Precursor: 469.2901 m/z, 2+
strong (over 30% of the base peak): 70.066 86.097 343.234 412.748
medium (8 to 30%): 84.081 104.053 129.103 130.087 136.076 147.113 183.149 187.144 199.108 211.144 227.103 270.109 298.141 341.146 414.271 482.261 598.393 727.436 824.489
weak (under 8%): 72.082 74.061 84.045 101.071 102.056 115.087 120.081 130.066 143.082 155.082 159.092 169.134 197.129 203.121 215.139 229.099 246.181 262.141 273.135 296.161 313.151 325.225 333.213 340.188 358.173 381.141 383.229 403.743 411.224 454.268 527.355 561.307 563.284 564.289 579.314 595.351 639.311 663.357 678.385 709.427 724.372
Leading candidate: LPEALAPVK, 99%
Chemical formula: C44H76N10O12
Calculated monoisotopic mass: 936.5644 Da
Mass error: +1.3 ppm
Protein match: Glycine--tRNA ligase (glyS, D8DZA3)
Taxon: Segatella baroniae
Measured neutral mass: 936.566 Da
Order taken from the database: none
Assigned peaks: imm P at 70.066; imm V at 72.082; imm E-H2O at 84.045; imm K-NH3 at 84.081; imm L/I at 86.097; imm E at 102.056; y1-H2O at 129.103; y1-NH3 at 130.087; y1 at 147.113; PV-CO internal at 169.134; a2 at 183.149; PV internal at 197.129; PE-CO internal at 199.108; b2 at 211.144; PE internal at 227.103; y2 at 246.181; PEA internal at 298.141; y3-H2O at 325.225; b3 at 340.188; y3 at 343.234; a4 at 383.229; y8-H2O^2+ at 403.743; b4 at 411.224; y8^2+ at 412.748; y4 at 414.271; PEALA internal at 482.261; y5 at 527.355; PEALAP internal at 579.314; b6 at 595.351; y6 at 598.393; y7-H2O at 709.427; y7 at 727.436; y8 at 824.489

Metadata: The sample derives from Segatella baroniae B14. Digestion enzyme: trypsin. How were the spectra acquired? On Q Exactive HF, using HCD.